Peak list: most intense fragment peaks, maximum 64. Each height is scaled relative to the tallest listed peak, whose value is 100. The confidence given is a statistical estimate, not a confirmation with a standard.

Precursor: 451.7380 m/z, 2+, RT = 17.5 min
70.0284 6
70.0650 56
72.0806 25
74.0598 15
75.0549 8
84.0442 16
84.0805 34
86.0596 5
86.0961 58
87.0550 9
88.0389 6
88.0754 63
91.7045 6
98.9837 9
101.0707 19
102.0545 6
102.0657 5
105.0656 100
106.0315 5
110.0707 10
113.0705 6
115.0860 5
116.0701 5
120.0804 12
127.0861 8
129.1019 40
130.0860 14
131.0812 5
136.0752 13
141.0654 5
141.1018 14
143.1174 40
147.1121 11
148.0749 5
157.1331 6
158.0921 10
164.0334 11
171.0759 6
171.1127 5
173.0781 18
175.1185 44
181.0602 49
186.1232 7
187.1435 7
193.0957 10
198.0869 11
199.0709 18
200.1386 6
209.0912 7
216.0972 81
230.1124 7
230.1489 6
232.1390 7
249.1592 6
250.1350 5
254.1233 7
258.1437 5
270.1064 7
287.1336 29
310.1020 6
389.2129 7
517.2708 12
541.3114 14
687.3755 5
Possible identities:
1) SQAVQVDR [0.99]
Modifications: none
Molecular formula: C36H63N13O14
Calculated monoisotopic mass: 901.4617 Da
Matched intensity: 28%
Backbone bonds with an ion: 5 of 7
Precursor neutral mass: 901.461 Da
Peak labels:
216.0972 b2
175.1185 y1
287.1336 b3
72.0806 imm(V)
101.0707 imm(Q)
199.0709 b2-NH3
84.0442 imm(Q-NH3)
517.2708 y4
198.0869 b2-H2O
158.0921 y1-NH3
389.2129 y3
270.1064 b3-NH3
88.0389 imm(D)
687.3755 y6
250.1350 y4-H2O^2+

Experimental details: Enzyme: trypsin. MS/MS fragmentation: HCD.